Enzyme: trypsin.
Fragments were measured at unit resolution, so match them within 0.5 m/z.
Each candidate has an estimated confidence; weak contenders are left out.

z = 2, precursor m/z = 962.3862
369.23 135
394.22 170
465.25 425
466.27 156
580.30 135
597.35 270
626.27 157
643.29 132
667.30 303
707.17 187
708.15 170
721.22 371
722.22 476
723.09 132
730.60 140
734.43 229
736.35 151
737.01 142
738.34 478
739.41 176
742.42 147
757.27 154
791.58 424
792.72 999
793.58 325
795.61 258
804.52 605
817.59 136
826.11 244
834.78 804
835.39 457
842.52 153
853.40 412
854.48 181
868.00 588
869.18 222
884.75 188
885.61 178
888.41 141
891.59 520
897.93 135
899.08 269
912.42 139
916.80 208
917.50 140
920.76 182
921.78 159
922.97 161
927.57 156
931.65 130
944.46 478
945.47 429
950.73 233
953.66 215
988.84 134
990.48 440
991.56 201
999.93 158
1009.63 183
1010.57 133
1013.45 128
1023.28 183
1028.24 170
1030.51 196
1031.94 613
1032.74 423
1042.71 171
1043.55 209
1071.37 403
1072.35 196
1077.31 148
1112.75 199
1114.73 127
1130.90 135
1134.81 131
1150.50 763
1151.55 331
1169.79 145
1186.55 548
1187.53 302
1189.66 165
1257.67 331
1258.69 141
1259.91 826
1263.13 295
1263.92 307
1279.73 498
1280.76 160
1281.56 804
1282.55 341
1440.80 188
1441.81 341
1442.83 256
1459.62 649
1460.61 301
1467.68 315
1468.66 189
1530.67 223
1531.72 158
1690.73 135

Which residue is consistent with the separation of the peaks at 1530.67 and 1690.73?
They sit 160.06 apart, and that matches cysteine (C) with carbamidomethylation (residue mass 160.03).

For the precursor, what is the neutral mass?
First m/z − 1.00728, then × 2: 1922.758 Da.

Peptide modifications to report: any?
Yes. Present: carbamidomethylation on C8 and carbamidomethylation on C15.

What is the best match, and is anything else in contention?
1. AAISNWMC[Carbamidomethyl]HDASDAC[Carbamidomethyl]SK: 0.99

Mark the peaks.
394.22 -> y(3) | 465.25 -> y(4) | 580.30 -> y(5) | 667.30 -> y(6) | 738.34 -> y(7) | 853.40 -> y(8) | 990.48 -> y(9) | 1150.50 -> y(10) | 1281.56 -> y(11) | 1467.68 -> y(12) | 734.43 -> y(12)²⁺ | 791.58 -> y(13)²⁺ | 834.78 -> y(14)²⁺ | 891.59 -> y(15)²⁺ | 643.29 -> b(6) | 1071.37 -> b(9) | 1186.55 -> b(10) | 1257.67 -> b(11) | 1459.62 -> b(13) | 1530.67 -> b(14) | 1690.73 -> b(15) | 626.27 -> b(6)-NH3 | 917.50 -> b(8)-NH3 | 1043.55 -> a(9) | 953.66 -> prec-H2O²⁺ | 466.27 -> y(4) iso1 | 739.41 -> y(7) iso1 | 854.48 -> y(8) iso1 | 991.56 -> y(9) iso1 | 1072.35 -> b(9) iso1 | 1151.55 -> y(10) iso1 | 1187.53 -> b(10) iso1 | 1258.69 -> b(11) iso1 | 1282.55 -> y(11) iso1 | 1460.61 -> b(13) iso1 | 1468.66 -> y(12) iso1 | 1531.72 -> b(14) iso1

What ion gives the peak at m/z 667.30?
The peak at m/z 667.30 belongs to y(6), i.e. the last 6 residues (SDACSK), charge 1+.